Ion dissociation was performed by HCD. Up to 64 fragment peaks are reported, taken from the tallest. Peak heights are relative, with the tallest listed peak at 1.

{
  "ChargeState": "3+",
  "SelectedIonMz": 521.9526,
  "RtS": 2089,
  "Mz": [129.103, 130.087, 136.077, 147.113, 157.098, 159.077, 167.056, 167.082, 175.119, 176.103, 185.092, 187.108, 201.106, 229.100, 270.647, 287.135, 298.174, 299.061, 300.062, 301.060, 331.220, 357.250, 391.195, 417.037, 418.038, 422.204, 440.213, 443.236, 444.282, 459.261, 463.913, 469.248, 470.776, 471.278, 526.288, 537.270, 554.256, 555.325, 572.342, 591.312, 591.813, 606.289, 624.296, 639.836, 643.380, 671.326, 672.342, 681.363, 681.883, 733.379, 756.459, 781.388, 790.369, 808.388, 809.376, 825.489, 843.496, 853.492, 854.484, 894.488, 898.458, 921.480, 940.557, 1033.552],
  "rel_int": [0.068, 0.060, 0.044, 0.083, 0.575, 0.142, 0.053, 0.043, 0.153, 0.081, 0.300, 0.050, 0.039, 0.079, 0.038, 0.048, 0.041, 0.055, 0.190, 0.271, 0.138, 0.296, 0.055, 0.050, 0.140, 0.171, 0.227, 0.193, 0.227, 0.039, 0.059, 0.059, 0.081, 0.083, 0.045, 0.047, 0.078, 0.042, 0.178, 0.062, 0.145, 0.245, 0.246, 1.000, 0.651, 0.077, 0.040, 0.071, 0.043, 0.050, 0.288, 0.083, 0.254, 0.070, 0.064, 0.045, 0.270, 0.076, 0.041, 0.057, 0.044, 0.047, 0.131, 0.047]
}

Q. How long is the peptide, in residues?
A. Its length is 16 residues.

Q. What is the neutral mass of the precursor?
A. Neutral mass = 3 × (m/z − 1.00728) = 1562.836 Da.

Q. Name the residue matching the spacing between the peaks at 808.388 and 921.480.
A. The gap comes to 113.092. The residue that fits is leucine or isoleucine (L/I), residue mass 113.084.

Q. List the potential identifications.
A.
* SPPTGPSPSLAQSPLK: 98%

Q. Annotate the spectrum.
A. 147.113 (y1), 357.250 (y3), 444.282 (y4), 572.342 (y5), 643.380 (y6), 756.459 (y7), 843.496 (y8), 940.557 (y9), 470.776 (y9^2+), 185.092 (b2), 440.213 (b5), 537.270 (b6), 624.296 (b7), 808.388 (b9), 921.480 (b10), 129.103 (y1-H2O), 130.087 (y1-NH3), 825.489 (y8-H2O), 681.363 (y14-H2O^2+), 167.082 (b2-H2O), 422.204 (b5-H2O), 606.289 (b7-H2O), 790.369 (b9-H2O), 157.098 (a2), 159.077 (internal-TG), 287.135 (internal-AQS), 471.278 (y9^2+ 13C)

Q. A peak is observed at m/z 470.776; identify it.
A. For m/z 470.776, the assignment is y9^2+: the last 9 residues (PSLAQSPLK), charge 2+.

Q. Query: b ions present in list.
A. b2, b5, b6, b7, b9 and b10.

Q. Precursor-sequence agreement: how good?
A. The mass error is +3.5 ppm, as the calculated m/z is 521.9508.

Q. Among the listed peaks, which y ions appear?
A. y1, y3, y4, y5, y6, y7, y8 and y9.